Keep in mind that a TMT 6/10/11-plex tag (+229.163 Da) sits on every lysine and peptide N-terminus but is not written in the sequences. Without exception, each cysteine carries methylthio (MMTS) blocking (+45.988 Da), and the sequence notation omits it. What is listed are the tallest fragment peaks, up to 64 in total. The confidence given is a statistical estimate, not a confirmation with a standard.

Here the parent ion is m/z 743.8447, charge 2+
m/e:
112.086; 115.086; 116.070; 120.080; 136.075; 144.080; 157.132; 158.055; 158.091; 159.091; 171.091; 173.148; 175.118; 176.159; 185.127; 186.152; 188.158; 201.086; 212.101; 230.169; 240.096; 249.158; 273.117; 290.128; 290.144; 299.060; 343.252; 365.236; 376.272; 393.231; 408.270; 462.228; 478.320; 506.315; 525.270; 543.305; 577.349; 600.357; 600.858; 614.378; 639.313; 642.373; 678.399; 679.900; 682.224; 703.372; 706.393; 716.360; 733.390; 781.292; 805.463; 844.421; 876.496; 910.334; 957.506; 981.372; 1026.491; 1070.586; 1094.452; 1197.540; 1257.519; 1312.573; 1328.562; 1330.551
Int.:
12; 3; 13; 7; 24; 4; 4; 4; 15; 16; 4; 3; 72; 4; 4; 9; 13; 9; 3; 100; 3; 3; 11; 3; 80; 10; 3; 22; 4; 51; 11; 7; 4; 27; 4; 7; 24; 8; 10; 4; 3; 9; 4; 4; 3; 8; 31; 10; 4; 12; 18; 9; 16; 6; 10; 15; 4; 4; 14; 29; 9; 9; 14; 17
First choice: YLAEVACGDDR
Chance of being right: 99%
Modified residues: only the fixed ones | Elemental formula: C59[13C]4H100N15[15N]O21S2 | Calculated mass: 1485.6795 Da | Precursor error: -3.1 ppm | Intensity explained: 70% | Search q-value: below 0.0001 | Measured neutral mass: 1485.675 Da
Matched peaks:
y1 +R	175.118
y2 +D	290.144
y6	682.224
y7 +V	781.292
y8 +E	910.334
y9 +A	981.372
y10 +L	1094.452
b1 +Y	393.231
b2 +L	506.315
b3 +A	577.349
b4 +E	706.393
b5 +V	805.463
b6 +A	876.496
b9 +CGD	1197.540
b10 +D	1312.573
y1-17	158.091
y2-17	273.117
a1	365.236
a2	478.320
a4	678.399
internal LA-28	157.132
internal LA	185.127
internal AE	201.086
R-17 immonium	112.086
Y immonium	136.075
whole tag	230.169

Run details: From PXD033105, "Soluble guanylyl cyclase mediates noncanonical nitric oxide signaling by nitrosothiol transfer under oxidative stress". Species listed for the study: Mus musculus and Rattus norvegicus. The sample was digested using trypsin. Instrument = Q Exactive HF.